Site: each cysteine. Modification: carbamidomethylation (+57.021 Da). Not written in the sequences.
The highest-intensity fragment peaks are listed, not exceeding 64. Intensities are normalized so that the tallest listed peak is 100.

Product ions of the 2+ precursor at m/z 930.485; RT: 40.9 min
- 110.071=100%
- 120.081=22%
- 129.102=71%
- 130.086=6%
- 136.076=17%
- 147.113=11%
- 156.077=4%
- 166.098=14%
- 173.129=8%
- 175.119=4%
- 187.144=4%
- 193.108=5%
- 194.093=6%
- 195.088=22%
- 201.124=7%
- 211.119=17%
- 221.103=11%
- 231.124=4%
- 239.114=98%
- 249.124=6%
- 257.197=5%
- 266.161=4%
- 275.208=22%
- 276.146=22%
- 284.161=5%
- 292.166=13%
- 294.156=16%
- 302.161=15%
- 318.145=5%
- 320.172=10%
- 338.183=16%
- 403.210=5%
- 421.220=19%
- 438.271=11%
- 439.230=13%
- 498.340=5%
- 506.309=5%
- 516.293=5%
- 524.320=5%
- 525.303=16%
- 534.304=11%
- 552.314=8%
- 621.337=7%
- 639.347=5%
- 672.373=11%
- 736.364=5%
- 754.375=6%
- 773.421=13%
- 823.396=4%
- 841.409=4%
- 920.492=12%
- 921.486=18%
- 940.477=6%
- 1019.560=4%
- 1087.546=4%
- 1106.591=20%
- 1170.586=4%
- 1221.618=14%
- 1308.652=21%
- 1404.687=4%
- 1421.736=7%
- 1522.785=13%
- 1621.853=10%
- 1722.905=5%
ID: HTVTLSN[Deamidated]SVFTFSYKK
How sure: firm
Intensity explained: 83%
Backbone bonds with an ion: 15 of 15
Protein match: 3 beta-hydroxysteroid dehydrogenase/Delta 5-->4-isomerase type 2 (HSD3B2, P26439)
Precursor neutral mass: 1858.955 Da
Stretches of unproven order: none
Matched peaks:
- 110.071=100% <immonium H>
- 120.081=22% <immonium F>
- 129.102=71% <y1-H2O>
- 130.086=6% <y1-NH3>
- 136.076=17% <immonium Y>
- 147.113=11% <y1>
- 156.077=4% <unassigned>
- 166.098=14% <unassigned>
- 173.129=8% <int TV-CO>
- 175.119=4% <unassigned>
- 187.144=4% <unassigned>
- 193.108=5% <unassigned>
- 194.093=6% <unassigned>
- 195.088=22% <unassigned>
- 201.124=7% <int TV>
- 211.119=17% <a2>
- 221.103=11% <b2-H2O>
- 231.124=4% <unassigned>
- 239.114=98% <b2>
- 249.124=6% <int FT>
- 257.197=5% <y2-H2O>
- 266.161=4% <unassigned>
- 275.208=22% <y2>
- 276.146=22% <unassigned>
- 284.161=5% <unassigned>
- 292.166=13% <int YK>
- 294.156=16% <unassigned>
- 302.161=15% <unassigned>
- 318.145=5% <unassigned>
- 320.172=10% <b3-H2O>
- 338.183=16% <b3>
- 403.210=5% <unassigned>
- 421.220=19% <b4-H2O>
- 438.271=11% <y3>
- 439.230=13% <b4>
- 498.340=5% <unassigned>
- 506.309=5% <unassigned>
- 516.293=5% <unassigned>
- 524.320=5% <a5>
- 525.303=16% <y4>
- 534.304=11% <b5-H2O>
- 552.314=8% <b5>
- 621.337=7% <b6-H2O>
- 639.347=5% <b6>
- 672.373=11% <y5>
- 736.364=5% <b7-H2O>
- 754.375=6% <b7>
- 773.421=13% <y6>
- 823.396=4% <b8-H2O>
- 841.409=4% <b8>
- 920.492=12% <y7>
- 921.486=18% <parent-H2O 2+>
- 940.477=6% <b9>
- 1019.560=4% <y8>
- 1087.546=4% <b10>
- 1106.591=20% <y9>
- 1170.586=4% <b11-H2O>
- 1221.618=14% <y10>
- 1308.652=21% <y11>
- 1404.687=4% <b13-H2O>
- 1421.736=7% <y12>
- 1522.785=13% <y13>
- 1621.853=10% <y14>
- 1722.905=5% <y15>

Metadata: This one is from Homo sapiens. The protease used was trypsin. Fragment ions were generated by HCD.